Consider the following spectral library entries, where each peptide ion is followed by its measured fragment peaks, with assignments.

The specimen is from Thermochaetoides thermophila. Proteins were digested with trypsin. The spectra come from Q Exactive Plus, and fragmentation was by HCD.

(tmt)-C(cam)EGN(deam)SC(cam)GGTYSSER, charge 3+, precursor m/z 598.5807
[
mz: 1016.412, int: 28 <y9>
mz: 998.399, int: 14 <y9-H2O>
mz: 995.375, int: 9 <b7>
mz: 938.355, int: 11 <b6>
mz: 910.362, int: 9 <a6>
mz: 856.380, int: 100 <y8>
mz: 838.369, int: 49 <y8-H2O>
mz: 799.358, int: 44 <y7>
mz: 781.348, int: 17 <y7-H2O>
mz: 778.325, int: 74 <b5>
mz: 760.315, int: 49 <b5-H2O>
mz: 750.329, int: 20 <a5>
mz: 742.337, int: 27 <y6>
mz: 691.292, int: 93 <b4>
mz: 690.294, int: 9
mz: 645.286, int: 10
mz: 641.289, int: 74 <y5>
mz: 593.292, int: 32
mz: 576.265, int: 44 <b3>
mz: 569.324, int: 21
mz: 519.243, int: 49 <b2>
mz: 516.298, int: 10
mz: 478.225, int: 83 <y4>
mz: 473.328, int: 10
mz: 391.197, int: 17 <y3>
mz: 390.201, int: 35 <b1>
mz: 376.276, int: 12
mz: 275.081, int: 9 <int C(cam)GG>
mz: 248.181, int: 20
mz: 237.123, int: 11
mz: 230.170, int: 42 <whole tag>
mz: 186.040, int: 8
mz: 175.119, int: 43 <y1>
mz: 173.473, int: 13
mz: 173.463, int: 12
mz: 157.061, int: 9
mz: 139.050, int: 9
mz: 136.076, int: 39 <imm Y>
mz: 133.043, int: 53 <imm C(cam)>
mz: 110.071, int: 21
]
Certainty: 99%

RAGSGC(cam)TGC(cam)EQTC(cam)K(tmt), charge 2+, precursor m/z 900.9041
[
mz: 1643.671, int: 38
mz: 1642.677, int: 13
mz: 1626.650, int: 13
mz: 1625.669, int: 8
mz: 1573.662, int: 3 <y12>
mz: 1572.637, int: 3
mz: 1571.627, int: 3
mz: 1443.543, int: 14
mz: 1426.520, int: 5
mz: 1397.536, int: 3
mz: 1237.505, int: 5
mz: 1221.559, int: 7
mz: 1164.454, int: 4 <b11>
mz: 1111.508, int: 7 <y7>
mz: 1054.486, int: 3 <y6>
mz: 1036.394, int: 10 <b10>
mz: 1008.402, int: 4 <a10>
mz: 894.458, int: 6 <y5>
mz: 892.392, int: 100 <precursor-NH3++>
mz: 891.895, int: 15 <precursor-H2O++>
mz: 883.386, int: 5
mz: 878.891, int: 17
mz: 878.392, int: 5
mz: 870.379, int: 7
mz: 855.399, int: 18
mz: 846.888, int: 4
mz: 765.415, int: 9 <y4>
mz: 637.354, int: 11 <y3>
mz: 576.831, int: 3
mz: 536.307, int: 11 <y2>
mz: 376.276, int: 14 <y1>
mz: 230.170, int: 37 <whole tag>
mz: 183.124, int: 3
mz: 175.118, int: 3
mz: 173.465, int: 15
mz: 100.211, int: 3
mz: 100.160, int: 4
mz: 100.155, int: 7
mz: 100.104, int: 6
mz: 100.100, int: 9
]
Certainty: 99%